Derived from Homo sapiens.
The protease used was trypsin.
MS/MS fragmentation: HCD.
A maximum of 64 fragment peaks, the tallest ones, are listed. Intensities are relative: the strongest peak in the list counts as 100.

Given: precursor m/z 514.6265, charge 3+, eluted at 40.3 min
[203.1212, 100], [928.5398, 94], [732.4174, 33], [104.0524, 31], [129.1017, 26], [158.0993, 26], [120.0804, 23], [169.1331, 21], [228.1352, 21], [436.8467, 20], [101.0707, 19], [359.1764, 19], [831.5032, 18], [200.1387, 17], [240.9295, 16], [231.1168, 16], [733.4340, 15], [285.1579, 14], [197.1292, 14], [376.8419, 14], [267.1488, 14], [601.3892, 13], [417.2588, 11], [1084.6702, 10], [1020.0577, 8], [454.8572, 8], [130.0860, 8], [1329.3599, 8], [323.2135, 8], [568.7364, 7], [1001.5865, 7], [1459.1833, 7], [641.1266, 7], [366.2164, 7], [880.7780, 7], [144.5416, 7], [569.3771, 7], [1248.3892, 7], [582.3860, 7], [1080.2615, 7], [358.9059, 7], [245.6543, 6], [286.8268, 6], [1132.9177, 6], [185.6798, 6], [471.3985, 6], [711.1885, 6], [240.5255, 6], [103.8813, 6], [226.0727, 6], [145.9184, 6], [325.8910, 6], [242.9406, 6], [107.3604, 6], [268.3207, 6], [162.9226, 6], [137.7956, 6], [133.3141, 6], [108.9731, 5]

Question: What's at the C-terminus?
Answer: Lysine, written K.

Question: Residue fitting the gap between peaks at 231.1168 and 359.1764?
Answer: It works out to 128.0596, which fits glutamine (Q) (residue mass 128.0586).

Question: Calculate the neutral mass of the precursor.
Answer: 1540.858 Da = 3 × (m/z − 1.00728).

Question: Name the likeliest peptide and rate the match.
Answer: MVQVGVPVMAIRNK (firm)

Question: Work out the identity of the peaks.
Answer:
  101.0707 imm Q
  104.0524 imm M
  129.1017 y1-H2O
  130.0860 y1-NH3
  169.1331 internal-VP-CO
  197.1292 internal-VP
  200.1387 internal-VQ-CO
  203.1212 a2
  228.1352 internal-VQ
  231.1168 b2
  285.1579 internal-QVG
  359.1764 b3
  417.2588 y3
  601.3892 y5
  732.4174 y6
  831.5032 y7
  928.5398 y8